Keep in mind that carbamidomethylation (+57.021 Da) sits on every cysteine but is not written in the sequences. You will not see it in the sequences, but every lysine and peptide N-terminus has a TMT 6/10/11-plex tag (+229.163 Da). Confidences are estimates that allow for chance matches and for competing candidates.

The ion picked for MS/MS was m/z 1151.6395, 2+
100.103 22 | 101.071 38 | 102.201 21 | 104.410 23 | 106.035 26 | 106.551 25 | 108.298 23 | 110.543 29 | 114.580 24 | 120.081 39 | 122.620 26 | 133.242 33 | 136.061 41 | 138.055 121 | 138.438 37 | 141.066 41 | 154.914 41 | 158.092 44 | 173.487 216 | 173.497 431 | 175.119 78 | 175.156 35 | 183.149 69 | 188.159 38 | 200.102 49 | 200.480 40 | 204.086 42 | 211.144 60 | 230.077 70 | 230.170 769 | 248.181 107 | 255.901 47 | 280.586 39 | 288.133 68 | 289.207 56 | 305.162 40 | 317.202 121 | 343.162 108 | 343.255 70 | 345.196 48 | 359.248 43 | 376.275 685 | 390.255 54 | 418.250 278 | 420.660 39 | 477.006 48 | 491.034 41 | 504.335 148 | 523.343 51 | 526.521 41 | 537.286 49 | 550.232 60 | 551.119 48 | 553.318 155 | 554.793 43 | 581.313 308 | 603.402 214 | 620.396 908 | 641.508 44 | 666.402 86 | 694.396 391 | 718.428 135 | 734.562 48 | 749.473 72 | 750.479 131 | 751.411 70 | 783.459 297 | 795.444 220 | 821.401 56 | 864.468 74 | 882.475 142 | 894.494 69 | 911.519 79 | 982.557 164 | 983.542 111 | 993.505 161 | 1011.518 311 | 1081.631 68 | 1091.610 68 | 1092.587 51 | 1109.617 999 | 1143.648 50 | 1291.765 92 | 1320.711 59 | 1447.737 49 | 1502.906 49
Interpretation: STYLTSEPIVAQYPFK [secure, 99%]
Elemental formula: C103[13C]8H170N20[15N]2O30
Theoretical neutral mass: 2301.2662 Da
Precursor mass error: -0.8 ppm
Explained intensity: 55%
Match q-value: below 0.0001
Measured neutral mass: 2301.264 Da
Residues whose order the peaks leave open: P8-I9
Ion assignments: 101.07 (Imm-Q) | 120.08 (Imm-F) | 183.15 (internal PI-CO) | 200.10 (internal AQ) | 211.14 (internal PI) | 230.17 (whole tag) | 289.21 (a1) | 317.20 (b1) | 359.25 (y1-NH3) | 376.28 (y1) | 390.26 (a2) | 418.25 (b2) | 523.34 (y2) | 553.32 (a3) | 581.31 (b3) | 620.40 (y3) | 666.40 (a4) | 694.40 (b4) | 783.46 (y4) | 795.44 (b5) | 864.47 (b6-H2O) | 882.48 (b6) | 894.49 (y5-NH3) | 911.52 (y5) | 982.56 (y6) | 993.51 (b7-H2O) | 1011.52 (b7) | 1081.63 (y7) | 1291.77 (y9)

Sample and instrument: Biological source: Sus scrofa domesticus. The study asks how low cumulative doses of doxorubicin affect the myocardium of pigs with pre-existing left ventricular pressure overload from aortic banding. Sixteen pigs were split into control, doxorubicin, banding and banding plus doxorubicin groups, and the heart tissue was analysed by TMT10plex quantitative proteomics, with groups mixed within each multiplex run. Sample details: strain: Large White; material: myocardial tissue. The protease used was trypsin. Note that the data were acquired on Orbitrap Fusion with HCD fragmentation.